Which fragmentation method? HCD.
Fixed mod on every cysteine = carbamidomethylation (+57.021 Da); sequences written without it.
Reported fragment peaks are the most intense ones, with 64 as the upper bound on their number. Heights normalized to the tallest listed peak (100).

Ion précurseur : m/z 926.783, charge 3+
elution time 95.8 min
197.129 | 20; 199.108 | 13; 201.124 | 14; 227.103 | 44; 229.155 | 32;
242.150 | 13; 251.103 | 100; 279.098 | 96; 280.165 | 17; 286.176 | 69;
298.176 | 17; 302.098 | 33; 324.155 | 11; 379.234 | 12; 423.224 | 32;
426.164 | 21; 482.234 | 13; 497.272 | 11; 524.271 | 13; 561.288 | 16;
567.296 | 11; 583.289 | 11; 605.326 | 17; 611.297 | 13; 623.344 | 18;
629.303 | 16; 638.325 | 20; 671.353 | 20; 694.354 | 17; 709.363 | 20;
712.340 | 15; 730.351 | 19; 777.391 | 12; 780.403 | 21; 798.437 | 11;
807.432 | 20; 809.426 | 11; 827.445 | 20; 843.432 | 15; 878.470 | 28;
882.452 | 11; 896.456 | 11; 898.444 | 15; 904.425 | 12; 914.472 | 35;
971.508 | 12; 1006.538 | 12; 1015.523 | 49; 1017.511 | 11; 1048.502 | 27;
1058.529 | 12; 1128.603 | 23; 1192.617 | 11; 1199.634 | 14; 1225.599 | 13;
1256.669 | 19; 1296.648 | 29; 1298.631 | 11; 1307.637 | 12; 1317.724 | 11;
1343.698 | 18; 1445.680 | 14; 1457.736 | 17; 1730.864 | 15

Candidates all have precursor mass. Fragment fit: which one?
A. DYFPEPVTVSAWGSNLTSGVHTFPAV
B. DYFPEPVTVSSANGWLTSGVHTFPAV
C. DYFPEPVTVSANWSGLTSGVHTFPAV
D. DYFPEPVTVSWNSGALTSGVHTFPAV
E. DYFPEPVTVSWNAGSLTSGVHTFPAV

Best fit: D

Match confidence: 99%
Interpreted peaks:
m/z 286.176: y3 +PAV
m/z 671.353: y6 +HTF
m/z 827.445: y8 +GV
m/z 914.472: y9 +S
m/z 1015.523: y10 +T
m/z 1128.603: y11 +L
m/z 1199.634: y12 +A
m/z 1256.669: y13 +G
m/z 1343.698: y14 +S
m/z 1457.736: y15 +N
m/z 1730.864: y17 +SW
m/z 279.098: b2 +DY
m/z 426.164: b3 +F
m/z 1048.502: b9
m/z 809.426: y8-H2O
m/z 896.456: y9-H2O
m/z 251.103: a2
m/z 197.129: internal PV
m/z 199.108: internal PE-CO
m/z 201.124: internal VT
m/z 227.103: internal PE
m/z 242.150: internal GAL
m/z 280.165: internal PVT-H2O
m/z 298.176: internal PVT
m/z 324.155: internal PEP
m/z 423.224: internal PEPV
m/z 524.271: internal PEPVT
m/z 623.344: internal PEPVTV